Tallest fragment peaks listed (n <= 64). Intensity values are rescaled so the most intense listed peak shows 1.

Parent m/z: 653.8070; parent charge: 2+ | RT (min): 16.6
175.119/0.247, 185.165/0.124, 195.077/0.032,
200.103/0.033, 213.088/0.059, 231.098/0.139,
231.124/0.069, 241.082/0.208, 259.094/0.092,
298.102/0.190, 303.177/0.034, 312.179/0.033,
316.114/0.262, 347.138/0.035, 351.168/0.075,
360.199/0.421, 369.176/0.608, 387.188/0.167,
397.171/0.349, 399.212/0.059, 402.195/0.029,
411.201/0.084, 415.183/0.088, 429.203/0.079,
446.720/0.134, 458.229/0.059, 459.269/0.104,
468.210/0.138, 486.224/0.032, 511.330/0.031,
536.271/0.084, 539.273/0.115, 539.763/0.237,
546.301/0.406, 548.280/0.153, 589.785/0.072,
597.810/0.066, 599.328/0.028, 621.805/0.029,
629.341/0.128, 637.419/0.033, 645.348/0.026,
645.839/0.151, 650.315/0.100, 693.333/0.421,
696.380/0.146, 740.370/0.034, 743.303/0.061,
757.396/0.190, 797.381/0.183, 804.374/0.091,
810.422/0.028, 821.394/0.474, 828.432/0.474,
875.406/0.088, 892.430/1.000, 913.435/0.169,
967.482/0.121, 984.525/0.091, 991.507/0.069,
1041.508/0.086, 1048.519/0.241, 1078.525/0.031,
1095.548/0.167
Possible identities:
#1 EEGVAQM[Oxidation]SVGQR [99%]
Modified residues: oxidation on M7
Precursor error: +0.9 ppm
Bond coverage: 10 of 11
Taxon: Homo sapiens
Observed mass: 1305.599 Da
Annotated peaks: 175.119 is y1+, 200.103 is int AQ, 231.098 is a2+, 241.082 is b2-H2O+, 259.094 is b2+, 298.102 is b3-H2O+, 303.177 is y2+, 316.114 is b3+, 347.138 is int AQM[Oxidation], 360.199 is y3+, 387.188 is a4+, 397.171 is b4-H2O+, 402.195 is y7-H2O++, 411.201 is y7++, 415.183 is b4+, 446.720 is y8++, 458.229 is a5+, 459.269 is y4+, 468.210 is b5-H2O+, 486.224 is b5+, 546.301 is y5+, 621.805 is prec-CH4SO++, 629.341 is y6-CH4SO+, 693.333 is y6+, 743.303 is b7-H2O+, 757.396 is y7-CH4SO+, 804.374 is y7-NH3+, 821.394 is y7+, 828.432 is y8-CH4SO+, 875.406 is y8-NH3+, 892.430 is y8+, 984.525 is y10-CH4SO+, 991.507 is y9+, 1048.519 is y10+

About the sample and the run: The sample under study is from Homo sapiens. Sample conditions: run type: fraction series; strain: Jurkat; material: cell lysate; extract: ubiquitinated peptides (COFRADIC enrichment); method: Q Exactive. The peptide ions were fragmented by HCD.